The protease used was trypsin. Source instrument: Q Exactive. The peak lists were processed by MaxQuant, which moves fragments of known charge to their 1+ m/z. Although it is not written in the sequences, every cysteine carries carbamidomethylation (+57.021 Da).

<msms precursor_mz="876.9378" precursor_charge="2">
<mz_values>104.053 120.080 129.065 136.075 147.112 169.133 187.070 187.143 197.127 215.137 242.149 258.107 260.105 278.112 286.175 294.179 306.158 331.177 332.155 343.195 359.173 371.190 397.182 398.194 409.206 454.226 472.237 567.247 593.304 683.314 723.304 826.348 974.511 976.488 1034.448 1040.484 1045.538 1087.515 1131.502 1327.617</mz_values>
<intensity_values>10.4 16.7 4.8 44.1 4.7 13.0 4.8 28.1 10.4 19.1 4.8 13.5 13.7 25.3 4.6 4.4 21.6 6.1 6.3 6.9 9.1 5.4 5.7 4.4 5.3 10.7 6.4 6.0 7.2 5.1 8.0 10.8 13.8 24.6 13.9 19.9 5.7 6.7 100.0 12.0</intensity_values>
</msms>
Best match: TLAGEIQPM(+15.99)LCGTAFK
Posterior probability: 0.99
Mods: oxidation on M9
Chemical formula: C76H125N19O24S2
Theoretical neutral mass: 1751.8586 Da
Precursor mass error: +1.4 ppm
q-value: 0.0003
Fragment matches:
147.112	y1
294.179	y2
683.314	y6
1040.484	y9
215.137	b2
286.175	b3
343.195	b4
472.237	b5
976.488	y9-64
197.127	b2-18
454.226	b5-18
187.143	a2
242.149	LAG internal
258.107	AGE internal
371.190	EIQ internal
104.053	imm M
120.080	imm F